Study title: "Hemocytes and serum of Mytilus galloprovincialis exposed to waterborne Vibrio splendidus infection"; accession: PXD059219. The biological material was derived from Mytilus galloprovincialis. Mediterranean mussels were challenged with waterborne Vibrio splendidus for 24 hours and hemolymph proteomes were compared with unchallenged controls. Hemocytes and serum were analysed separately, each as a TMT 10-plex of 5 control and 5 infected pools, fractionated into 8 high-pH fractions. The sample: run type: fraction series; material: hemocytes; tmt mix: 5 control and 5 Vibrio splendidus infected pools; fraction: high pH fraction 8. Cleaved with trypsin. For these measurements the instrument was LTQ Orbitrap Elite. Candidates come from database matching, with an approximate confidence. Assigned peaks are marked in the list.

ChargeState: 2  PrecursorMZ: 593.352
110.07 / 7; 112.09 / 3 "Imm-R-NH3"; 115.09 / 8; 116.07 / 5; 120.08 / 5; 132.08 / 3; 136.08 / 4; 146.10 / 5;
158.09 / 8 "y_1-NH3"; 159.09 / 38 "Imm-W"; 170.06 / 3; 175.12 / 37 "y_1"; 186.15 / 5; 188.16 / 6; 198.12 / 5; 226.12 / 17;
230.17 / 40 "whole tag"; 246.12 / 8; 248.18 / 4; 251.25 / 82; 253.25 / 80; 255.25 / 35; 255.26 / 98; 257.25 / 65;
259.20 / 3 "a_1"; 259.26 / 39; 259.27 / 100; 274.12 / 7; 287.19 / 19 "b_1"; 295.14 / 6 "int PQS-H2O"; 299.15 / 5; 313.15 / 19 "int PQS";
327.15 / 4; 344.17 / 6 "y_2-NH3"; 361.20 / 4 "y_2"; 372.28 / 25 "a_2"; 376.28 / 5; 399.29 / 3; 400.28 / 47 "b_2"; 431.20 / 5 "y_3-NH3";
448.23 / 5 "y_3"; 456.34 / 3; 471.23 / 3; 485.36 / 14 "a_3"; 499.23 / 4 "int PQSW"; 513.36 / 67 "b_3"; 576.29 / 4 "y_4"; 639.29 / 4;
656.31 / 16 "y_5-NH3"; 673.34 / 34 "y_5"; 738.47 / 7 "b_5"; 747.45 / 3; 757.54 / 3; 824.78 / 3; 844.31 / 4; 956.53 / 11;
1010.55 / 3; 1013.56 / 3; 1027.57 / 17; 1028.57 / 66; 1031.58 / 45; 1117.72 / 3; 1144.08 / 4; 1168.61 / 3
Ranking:
* (tmt)-GIIPQSWR	almost certain
Modifications: a TMT 6/10/11-plex tag on the N-terminus; Theoretical neutral mass: 1184.6869 Da; Bond coverage: 7 of 7; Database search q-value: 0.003; Protein's organism: Mytilus galloprovincialis; Residues whose order the peaks leave open: none